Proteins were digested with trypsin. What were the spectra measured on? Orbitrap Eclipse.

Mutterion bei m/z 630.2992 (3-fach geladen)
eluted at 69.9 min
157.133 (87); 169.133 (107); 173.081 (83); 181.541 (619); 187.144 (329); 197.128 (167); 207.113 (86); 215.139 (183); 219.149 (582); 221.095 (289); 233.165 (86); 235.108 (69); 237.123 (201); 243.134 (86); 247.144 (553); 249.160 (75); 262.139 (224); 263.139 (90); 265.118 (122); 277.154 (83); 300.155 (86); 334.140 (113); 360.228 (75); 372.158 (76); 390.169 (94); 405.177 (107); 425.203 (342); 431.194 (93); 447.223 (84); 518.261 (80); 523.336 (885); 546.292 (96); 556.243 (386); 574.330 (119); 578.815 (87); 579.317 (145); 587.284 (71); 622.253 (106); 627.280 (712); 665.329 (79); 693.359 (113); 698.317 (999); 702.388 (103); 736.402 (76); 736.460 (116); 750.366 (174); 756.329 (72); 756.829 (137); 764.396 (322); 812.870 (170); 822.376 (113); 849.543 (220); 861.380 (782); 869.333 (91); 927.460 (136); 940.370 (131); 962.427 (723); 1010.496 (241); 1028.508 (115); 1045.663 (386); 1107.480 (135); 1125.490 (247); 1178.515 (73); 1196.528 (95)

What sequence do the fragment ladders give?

Precursor m/z 630.2992, charge 3+, neutral mass 1887.876 Da.

The y ions, taken from the C-terminus, build up from water plus a proton (19.018):
y2 262.139: +243.121 = a gap, perhaps D + K, or R + S
y3 425.203: +163.064 = Y
y4 556.243: +131.040 = M
y5 627.280: +71.037 = A
y6 698.317: +71.037 = A
y7 861.380: +163.063 = Y
y8 962.427: +101.047 = T
y9 1125.490: +163.063 = Y
y10 1196.528: +71.038 = A
The gap from the last y ion to the whole peptide (MH+) is 692.36, which corresponds to unidentified residues

In the b series, reading runs from the N-terminus and begins at a proton (1.007):
b2 247.144: +246.137 = a gap, perhaps F + V
b3 360.228: +113.084 = L/I
b ion 546.292: +186.064 = a gap, perhaps W, or A + D, or E + G
b ion 693.359: +147.067 = F
b ion 764.396: +71.037 = A
b ion 927.460: +163.064 = Y
b ion 1028.508: +101.048 = T

These singly charged ions give only part of the sequence: (246.137 Da)L(186.064 Da)FAYTYAAMY(243.121 Da). Any L could be I.

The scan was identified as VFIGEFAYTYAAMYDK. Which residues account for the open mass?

VF weighs 246.137, for the gap of 246.137.
GE weighs 186.064, for the gap of 186.064.
DK weighs 243.122, for the gap of 243.121.
Whole peptide: calculated 1887.875 Da, measured 1887.876.

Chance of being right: 0.99
Explained peaks:
m/z 698.32: y6+
m/z 861.38: y7+
m/z 962.43: y8+
m/z 627.28: y5+
m/z 219.15: a2+
m/z 247.14: b2+
m/z 556.24: y4+
m/z 425.20: y3+
m/z 764.40: b7+
m/z 1125.49: y9+
m/z 1010.50: b9-H2O+
m/z 262.14: y2+
m/z 237.12: internal YT-CO
m/z 812.87: y14-H2O++
m/z 927.46: b8+
m/z 1107.48: y9-H2O+
m/z 265.12: internal YT
m/z 1028.51: b9+
m/z 693.36: b6+
m/z 334.14: internal GEF
m/z 405.18: internal GEFA
m/z 546.29: b5+
m/z 1196.53: y10+
m/z 431.19: y7++
m/z 300.16: internal IGE
m/z 207.11: internal AY-CO
m/z 447.22: internal FIGE
m/z 736.40: a7+
m/z 360.23: b3+
m/z 1178.52: y10-H2O+
m/z 756.33: y13-H2O++
m/z 235.11: internal AY